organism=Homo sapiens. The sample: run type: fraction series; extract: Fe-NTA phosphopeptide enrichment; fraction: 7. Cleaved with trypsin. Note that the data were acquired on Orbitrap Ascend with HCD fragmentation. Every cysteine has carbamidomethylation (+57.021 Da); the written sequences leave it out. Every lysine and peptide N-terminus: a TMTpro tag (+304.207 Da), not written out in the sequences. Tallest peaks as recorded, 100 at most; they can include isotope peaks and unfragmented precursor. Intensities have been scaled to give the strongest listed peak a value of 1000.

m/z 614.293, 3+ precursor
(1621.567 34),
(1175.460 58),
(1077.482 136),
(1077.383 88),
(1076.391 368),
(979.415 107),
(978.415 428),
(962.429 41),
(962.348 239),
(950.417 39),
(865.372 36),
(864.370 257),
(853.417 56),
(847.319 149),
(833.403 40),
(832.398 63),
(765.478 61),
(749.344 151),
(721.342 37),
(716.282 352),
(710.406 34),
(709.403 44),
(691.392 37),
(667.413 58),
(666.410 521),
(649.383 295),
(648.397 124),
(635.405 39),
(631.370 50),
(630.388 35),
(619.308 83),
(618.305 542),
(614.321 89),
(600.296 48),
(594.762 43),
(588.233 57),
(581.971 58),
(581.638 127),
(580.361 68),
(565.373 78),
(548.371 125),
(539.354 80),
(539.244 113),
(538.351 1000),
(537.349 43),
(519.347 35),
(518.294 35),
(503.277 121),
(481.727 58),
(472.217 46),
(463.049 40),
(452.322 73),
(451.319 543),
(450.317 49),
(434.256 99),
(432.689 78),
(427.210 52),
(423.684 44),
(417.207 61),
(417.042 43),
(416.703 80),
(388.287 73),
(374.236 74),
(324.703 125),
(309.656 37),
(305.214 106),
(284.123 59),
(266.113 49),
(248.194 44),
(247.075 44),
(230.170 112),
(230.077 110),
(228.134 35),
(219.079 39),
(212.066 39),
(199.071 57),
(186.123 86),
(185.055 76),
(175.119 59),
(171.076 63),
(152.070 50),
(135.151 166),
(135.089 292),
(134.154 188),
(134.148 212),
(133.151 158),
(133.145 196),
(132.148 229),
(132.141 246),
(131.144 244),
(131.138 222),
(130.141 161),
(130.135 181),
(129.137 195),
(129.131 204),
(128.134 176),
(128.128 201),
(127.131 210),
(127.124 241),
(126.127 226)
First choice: S[Phospho]EDMDNVQSK
Chance of being right: 0.99
Modifications: phosphorylation on S1; Intensity explained: 77%; Protein match: Activating transcription factor 7-interacting protein 1 (ATF7IP, Q6VMQ6); Protein positions: 559-568
Assignments:
  126.127 reporter ion
  127.124 reporter ion
  127.131 reporter ion
  128.128 reporter ion
  128.134 reporter ion
  129.131 reporter ion
  129.137 reporter ion
  130.135 reporter ion
  130.141 reporter ion
  131.138 reporter ion
  131.144 reporter ion
  132.141 reporter ion
  132.148 reporter ion
  133.145 reporter ion
  133.151 reporter ion
  134.148 reporter ion
  134.154 reporter ion
  135.151 reporter ion
  219.079 DM-CO internal
  228.134 VQ internal
  230.077 DN internal
  247.075 DM internal
  305.214 cleaved tag
  324.703 y3-H2O++
  374.236 y4-H2O++
  451.319 y1
  452.322 y1 iso1
  472.217 b1
  503.277 b2-H3PO4
  538.351 y2
  539.354 y2 iso1
  581.638 parent-H3PO4+++
  581.971 parent-H3PO4+++ iso1
  618.305 b3-H3PO4
  619.308 b3-H3PO4 iso1
  648.397 y3-H2O
  649.383 y3-NH3
  666.410 y3
  667.413 y3 iso1
  716.282 b3
  749.344 b4-H3PO4
  765.478 y4
  847.319 b4
  864.370 b5-H3PO4
  865.372 b5-H3PO4 iso1
  962.348 b5
  978.415 b6-H3PO4
  979.415 b6-H3PO4 iso1
  1076.391 b6
  1077.482 b7-H3PO4
  1175.460 b7